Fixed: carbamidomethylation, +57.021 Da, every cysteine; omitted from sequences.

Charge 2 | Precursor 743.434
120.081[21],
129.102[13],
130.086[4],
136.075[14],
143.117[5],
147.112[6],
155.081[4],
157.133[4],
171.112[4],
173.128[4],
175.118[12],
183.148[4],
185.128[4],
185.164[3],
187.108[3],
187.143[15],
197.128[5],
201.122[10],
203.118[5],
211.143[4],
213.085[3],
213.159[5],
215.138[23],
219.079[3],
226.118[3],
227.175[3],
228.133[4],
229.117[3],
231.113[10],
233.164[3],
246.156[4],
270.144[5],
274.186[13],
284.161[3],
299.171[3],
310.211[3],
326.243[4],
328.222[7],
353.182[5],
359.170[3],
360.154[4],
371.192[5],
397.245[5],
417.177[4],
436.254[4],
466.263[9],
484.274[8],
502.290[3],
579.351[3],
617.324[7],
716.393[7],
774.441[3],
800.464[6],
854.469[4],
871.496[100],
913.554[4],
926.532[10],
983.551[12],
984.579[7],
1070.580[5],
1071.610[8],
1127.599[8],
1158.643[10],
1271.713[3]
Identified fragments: no assignments
Proposed peptide: no peptide assigned
Neutral mass: 1484.853 Da

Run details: The digestion used trypsin. Instrument: Q Exactive Plus (fragmentation by HCD).